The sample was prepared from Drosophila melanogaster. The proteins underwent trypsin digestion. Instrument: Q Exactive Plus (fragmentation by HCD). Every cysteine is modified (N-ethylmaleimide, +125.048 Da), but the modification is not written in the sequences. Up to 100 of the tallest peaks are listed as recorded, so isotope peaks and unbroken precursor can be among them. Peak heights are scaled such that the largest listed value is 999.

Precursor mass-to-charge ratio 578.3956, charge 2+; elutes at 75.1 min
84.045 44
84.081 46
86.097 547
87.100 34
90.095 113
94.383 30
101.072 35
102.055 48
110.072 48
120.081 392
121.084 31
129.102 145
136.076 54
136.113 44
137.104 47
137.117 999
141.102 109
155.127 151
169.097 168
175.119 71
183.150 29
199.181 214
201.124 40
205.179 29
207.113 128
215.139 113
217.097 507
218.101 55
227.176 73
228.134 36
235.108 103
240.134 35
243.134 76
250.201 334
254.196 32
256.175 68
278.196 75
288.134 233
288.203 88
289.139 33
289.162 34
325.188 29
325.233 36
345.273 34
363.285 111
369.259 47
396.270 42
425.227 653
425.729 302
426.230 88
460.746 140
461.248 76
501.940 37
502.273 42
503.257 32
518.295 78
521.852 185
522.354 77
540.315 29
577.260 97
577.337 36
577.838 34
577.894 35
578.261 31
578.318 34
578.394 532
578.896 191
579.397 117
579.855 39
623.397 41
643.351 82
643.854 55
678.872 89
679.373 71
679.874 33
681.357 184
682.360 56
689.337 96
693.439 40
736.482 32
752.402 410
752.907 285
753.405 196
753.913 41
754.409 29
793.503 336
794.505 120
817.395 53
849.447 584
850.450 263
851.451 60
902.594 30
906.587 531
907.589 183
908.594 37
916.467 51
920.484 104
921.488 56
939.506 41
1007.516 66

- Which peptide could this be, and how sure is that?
  LK[+8.0142]IGLQVAAVK[+8.0142], 0.99

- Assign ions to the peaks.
  137.117 [y(1)-H2O]; 86.097 [L/I immonium]; 578.394 [p^2+]; 906.587 [y(9)]; 793.503 [y(8)]; 250.201 [b(2)]; 578.896 [p^2+ iso1]; 521.852 [y(10)^2+]; 907.589 [y(9) iso1]; 155.127 [y(1)]; 794.505 [y(8) iso1]; 579.397 [p^2+ iso2]; 363.285 [b(3)]; 522.354 [y(10)^2+ iso1]; 84.045 [Q-NH3 immonium]; 396.270 [y(4)]; 623.397 [y(6)]; 908.594 [y(9) iso2]; 325.233 [y(3)]; 101.072 [Q immonium]; 87.100 [L/I immonium iso1]; 345.273 [b(3)-H2O]; 736.482 [y(7)]; 254.196 [y(2)]; 902.594 [b(9)]

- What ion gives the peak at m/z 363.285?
  It is b(3) at m/z 363.285: the first 3 residues (LKI), charge 1+.

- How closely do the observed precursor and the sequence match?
  That is an error of +3.9 ppm, since the calculated m/z is 578.3934.

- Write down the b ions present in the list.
  b2, b3 and b9.

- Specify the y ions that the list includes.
  y1, y2, y3, y4, y6, y7, y8, y9 and y10.